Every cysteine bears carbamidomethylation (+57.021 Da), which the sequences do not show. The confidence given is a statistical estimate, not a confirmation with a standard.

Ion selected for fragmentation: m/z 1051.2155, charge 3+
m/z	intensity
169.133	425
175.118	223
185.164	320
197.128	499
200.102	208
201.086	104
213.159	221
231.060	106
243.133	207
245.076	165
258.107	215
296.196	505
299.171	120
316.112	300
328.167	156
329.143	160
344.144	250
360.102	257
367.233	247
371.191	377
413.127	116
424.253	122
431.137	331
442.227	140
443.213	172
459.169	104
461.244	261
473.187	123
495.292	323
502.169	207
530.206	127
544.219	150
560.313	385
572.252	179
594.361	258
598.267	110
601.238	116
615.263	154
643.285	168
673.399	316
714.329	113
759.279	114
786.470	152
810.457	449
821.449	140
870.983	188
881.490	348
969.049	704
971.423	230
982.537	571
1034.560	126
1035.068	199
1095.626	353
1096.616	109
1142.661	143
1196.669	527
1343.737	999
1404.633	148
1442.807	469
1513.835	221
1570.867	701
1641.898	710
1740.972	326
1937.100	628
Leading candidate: VLDDEAAQELMPVVAGAVFTLTAHLSQAVR
Match confidence: 99%
Molecular formula: C139H227N37O44S
Theoretical neutral mass: 3150.6383 Da
Share of listed intensity explained: 87%
Bonds covered: 22 of 29
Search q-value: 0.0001
Observed mass: 3150.625 Da
Fragment assignments:
  169.13 internal PV-CO
  175.12 y1+
  185.16 a2+
  197.13 internal PV
  200.10 internal AQ
  201.09 internal EA
  213.16 b2+
  231.06 internal DD
  243.13 internal EL
  245.08 internal DE
  258.11 internal QE
  296.20 internal PVV
  299.17 internal QAV
  316.11 internal DEA
  328.17 internal MPV
  329.14 internal AQE
  344.14 internal LDD
  360.10 internal DDE
  367.23 internal PVVA
  371.19 internal QEL
  424.25 internal PVVAG
  431.14 internal DDEA
  442.23 internal AQEL
  443.21 b4+
  473.19 internal LDDE
  495.29 internal PVVAGA
  560.31 y5+
  572.25 b5+
  643.29 b6+
  673.40 y6+
  714.33 b7+
  810.46 y7+
  821.45 y16++
  870.98 y17++
  881.49 y8+
  969.05 y19++
  971.42 b9+
  982.54 y9+
  1034.56 y20++
  1035.07 y20++ 13C
  1095.63 y10+
  1196.67 y11+
  1343.74 y12+
  1442.81 y13+
  1513.84 y14+
  1570.87 y15+
  1641.90 y16+
  1740.97 y17+
  1937.10 y19+

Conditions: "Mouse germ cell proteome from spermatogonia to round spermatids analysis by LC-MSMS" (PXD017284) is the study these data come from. Organism(s): Mus musculus. Sample conditions: material: male germ cells; fraction: fraction 5. The digest was prepared with trypsin. MS2 spectra: HCD, acquired on Q Exactive HF.